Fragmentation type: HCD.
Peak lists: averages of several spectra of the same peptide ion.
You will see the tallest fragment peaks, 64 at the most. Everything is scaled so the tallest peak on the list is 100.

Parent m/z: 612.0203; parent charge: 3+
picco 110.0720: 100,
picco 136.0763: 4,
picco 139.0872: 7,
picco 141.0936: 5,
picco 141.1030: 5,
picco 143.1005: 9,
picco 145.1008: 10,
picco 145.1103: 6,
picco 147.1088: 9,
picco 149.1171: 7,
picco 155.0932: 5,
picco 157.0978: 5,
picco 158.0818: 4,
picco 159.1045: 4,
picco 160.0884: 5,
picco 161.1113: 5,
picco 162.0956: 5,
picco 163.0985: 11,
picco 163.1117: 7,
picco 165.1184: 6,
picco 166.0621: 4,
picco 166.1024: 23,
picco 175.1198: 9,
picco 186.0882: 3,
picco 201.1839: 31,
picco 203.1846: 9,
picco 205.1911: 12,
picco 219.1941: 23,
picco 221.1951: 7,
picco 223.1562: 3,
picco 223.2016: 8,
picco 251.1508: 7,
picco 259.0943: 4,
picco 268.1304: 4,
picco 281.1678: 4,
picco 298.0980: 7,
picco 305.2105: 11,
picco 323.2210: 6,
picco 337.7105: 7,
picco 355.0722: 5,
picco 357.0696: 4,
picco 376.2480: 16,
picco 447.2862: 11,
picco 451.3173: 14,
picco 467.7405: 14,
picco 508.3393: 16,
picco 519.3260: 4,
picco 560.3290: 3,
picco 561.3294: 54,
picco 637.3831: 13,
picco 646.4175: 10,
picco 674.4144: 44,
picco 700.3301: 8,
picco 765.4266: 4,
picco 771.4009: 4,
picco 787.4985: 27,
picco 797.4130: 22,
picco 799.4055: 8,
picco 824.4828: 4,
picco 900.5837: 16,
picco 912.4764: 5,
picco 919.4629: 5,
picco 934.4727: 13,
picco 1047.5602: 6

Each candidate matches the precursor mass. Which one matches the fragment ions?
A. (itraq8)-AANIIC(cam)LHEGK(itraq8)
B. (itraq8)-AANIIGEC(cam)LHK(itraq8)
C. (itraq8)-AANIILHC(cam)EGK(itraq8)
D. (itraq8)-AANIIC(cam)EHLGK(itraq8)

Answer: C ((itraq8)-AANIILHC(cam)EGK(itraq8)). b and y ions with a match: 9 for A, 8 for B, 14 for C and 9 for D.

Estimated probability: 0.99
Ions assigned: 451.3173 is y1, 508.3393 is y2, 637.3831 is y3, 797.4130 is y4, 934.4727 is y5, 467.7405 is y5 2+, 1047.5602 is y6, 376.2480 is b1, 447.2862 is b2, 561.3294 is b3, 674.4144 is b4, 787.4985 is b5, 900.5837 is b6, 519.3260 is b7 2+, 646.4175 is a4, 186.0882 is int(AN), 223.1562 is int(LH-CO), 251.1508 is int(LH), 298.0980 is int(HC(cam)), 110.0720 is H immonium, 305.2105 is whole tag